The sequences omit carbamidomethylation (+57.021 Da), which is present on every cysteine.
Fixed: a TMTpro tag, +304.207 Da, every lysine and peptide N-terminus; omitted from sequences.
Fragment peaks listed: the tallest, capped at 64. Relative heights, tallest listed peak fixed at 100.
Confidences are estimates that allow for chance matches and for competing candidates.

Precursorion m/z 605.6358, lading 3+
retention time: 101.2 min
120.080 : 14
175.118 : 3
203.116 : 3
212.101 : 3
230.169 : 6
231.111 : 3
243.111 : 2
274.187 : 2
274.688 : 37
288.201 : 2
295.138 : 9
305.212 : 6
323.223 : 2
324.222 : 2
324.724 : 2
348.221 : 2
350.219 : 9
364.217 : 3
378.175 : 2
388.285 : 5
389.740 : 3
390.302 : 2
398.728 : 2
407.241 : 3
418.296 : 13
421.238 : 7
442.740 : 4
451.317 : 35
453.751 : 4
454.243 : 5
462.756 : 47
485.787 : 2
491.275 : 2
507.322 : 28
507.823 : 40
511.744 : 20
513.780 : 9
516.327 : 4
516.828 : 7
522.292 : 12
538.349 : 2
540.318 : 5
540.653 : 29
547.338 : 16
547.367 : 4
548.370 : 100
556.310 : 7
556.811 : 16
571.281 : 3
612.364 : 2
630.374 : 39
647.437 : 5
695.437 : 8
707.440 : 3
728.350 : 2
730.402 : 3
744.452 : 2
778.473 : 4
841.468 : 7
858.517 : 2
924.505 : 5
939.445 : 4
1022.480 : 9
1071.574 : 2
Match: LET(ph)PNT(ph)FPK [firm, 99%]
Elemental formula: C64[13C]14H127N13[15N]4O27P2; Explained intensity: 47%; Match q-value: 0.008; Observed mass: 1813.886 Da; Residues whose order the peaks leave open: P4-N5
Matched peaks:
120.080 : 14 = imm(F)
175.118 : 3 = unassigned
203.116 : 3 = unassigned
212.101 : 3 = internal PN
230.169 : 6 = unassigned
231.111 : 3 = unassigned
243.111 : 2 = unassigned
274.187 : 2 = unassigned
274.688 : 37 = y2^2
288.201 : 2 = unassigned
295.138 : 9 = unassigned
305.212 : 6 = tag ion
323.223 : 2 = unassigned
324.222 : 2 = unassigned
324.724 : 2 = unassigned
348.221 : 2 = y3^2
350.219 : 9 = unassigned
364.217 : 3 = unassigned
378.175 : 2 = unassigned
388.285 : 5 = unassigned
389.740 : 3 = y4-H3PO4^2
390.302 : 2 = a1
398.728 : 2 = unassigned
407.241 : 3 = unassigned
418.296 : 13 = b1
421.238 : 7 = unassigned
442.740 : 4 = unassigned
451.317 : 35 = y1
453.751 : 4 = unassigned
454.243 : 5 = unassigned
462.756 : 47 = unassigned
485.787 : 2 = unassigned
491.275 : 2 = unassigned
507.322 : 28 = unassigned
507.823 : 40 = unassigned
511.744 : 20 = unassigned
513.780 : 9 = unassigned
516.327 : 4 = unassigned
516.828 : 7 = unassigned
522.292 : 12 = unassigned
538.349 : 2 = unassigned
540.318 : 5 = unassigned
540.653 : 29 = unassigned
547.338 : 16 = b2
547.367 : 4 = unassigned
548.370 : 100 = y2
556.310 : 7 = unassigned
556.811 : 16 = unassigned
571.281 : 3 = unassigned
612.364 : 2 = unassigned
630.374 : 39 = b3-H3PO4
647.437 : 5 = unassigned
695.437 : 8 = y3
707.440 : 3 = unassigned
728.350 : 2 = b3
730.402 : 3 = unassigned
744.452 : 2 = unassigned
778.473 : 4 = y4-H3PO4
841.468 : 7 = b5-H3PO4
858.517 : 2 = unassigned
924.505 : 5 = unassigned
939.445 : 4 = b5
1022.480 : 9 = b6-H3PO4
1071.574 : 2 = unassigned

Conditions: Experimental condition: fraction: 6. The digesting enzyme was trypsin. The spectra were recorded with HCD fragmentation.